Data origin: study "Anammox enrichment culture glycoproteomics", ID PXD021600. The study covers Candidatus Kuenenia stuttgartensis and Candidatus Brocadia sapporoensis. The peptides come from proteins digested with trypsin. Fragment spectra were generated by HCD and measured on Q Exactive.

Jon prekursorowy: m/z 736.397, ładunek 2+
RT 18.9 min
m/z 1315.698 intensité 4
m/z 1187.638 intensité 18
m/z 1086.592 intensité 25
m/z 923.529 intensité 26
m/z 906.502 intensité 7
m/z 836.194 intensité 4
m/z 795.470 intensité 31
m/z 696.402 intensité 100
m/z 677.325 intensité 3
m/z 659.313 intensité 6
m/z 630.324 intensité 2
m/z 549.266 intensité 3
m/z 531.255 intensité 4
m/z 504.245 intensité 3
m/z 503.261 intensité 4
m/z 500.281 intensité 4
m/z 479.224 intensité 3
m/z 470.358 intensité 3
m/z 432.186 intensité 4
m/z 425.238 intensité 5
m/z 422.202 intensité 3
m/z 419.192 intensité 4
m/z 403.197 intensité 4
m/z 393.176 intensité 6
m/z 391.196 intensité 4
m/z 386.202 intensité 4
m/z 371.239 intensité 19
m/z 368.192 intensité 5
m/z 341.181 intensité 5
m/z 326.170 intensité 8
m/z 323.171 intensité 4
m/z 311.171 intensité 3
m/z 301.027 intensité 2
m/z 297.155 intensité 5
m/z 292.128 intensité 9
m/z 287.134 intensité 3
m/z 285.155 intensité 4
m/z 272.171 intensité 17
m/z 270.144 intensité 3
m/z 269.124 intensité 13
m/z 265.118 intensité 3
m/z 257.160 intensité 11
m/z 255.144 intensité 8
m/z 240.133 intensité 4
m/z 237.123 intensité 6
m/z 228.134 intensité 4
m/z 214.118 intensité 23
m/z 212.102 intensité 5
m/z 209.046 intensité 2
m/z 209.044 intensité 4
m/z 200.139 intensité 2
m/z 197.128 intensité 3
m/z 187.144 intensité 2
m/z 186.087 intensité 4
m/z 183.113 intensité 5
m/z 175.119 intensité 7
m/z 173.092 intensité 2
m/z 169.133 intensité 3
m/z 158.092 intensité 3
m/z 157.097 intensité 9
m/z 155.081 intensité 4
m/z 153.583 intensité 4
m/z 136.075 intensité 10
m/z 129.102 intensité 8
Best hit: VGGATYQVPVEVPR, probability 0.99
Mods: none
Formula: C66H106N18O20
Explained intensity: 82%
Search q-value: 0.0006
From protein: Small ribosomal subunit protein uS7 (rpsG, Q1Q142)
Assigned peaks:
| m/z | ion |
|---|---|
| 175.119 | y1 |
| 272.171 | y2 |
| 371.239 | y3 |
| 500.281 | y4 |
| 696.402 | y6 |
| 795.470 | y7 |
| 923.529 | y8 |
| 1086.592 | y9 |
| 1187.638 | y10 |
| 1315.698 | y12 |
| 157.097 | b2 |
| 214.118 | b3 |
| 285.155 | b4 |
| 386.202 | b5 |
| 549.266 | b6 |
| 677.325 | b7 |
| 158.092 | y1-NH3 |
| 255.144 | y2-NH3 |
| 906.502 | y8-NH3 |
| 368.192 | b5-H2O |
| 531.255 | b6-H2O |
| 659.313 | b7-H2O |
| 129.102 | a2 |
| 257.160 | a4 |
| 155.081 | AT-H2O internal |
| 169.133 | VP-CO internal |
| 173.092 | AT internal |
| 186.087 | GGA internal |
| 197.128 | VP internal |
| 200.139 | QV-CO internal |
| 228.134 | QV internal |
| 237.123 | TY-CO internal |
| 265.118 | TY internal |
| 287.134 | GGAT internal |
| 292.128 | YQ internal |
| 326.170 | PVE internal |
| 391.196 | YQV internal |
| 393.176 | TYQ internal |
| 425.238 | VPVE internal |
| 136.075 | Y immonium |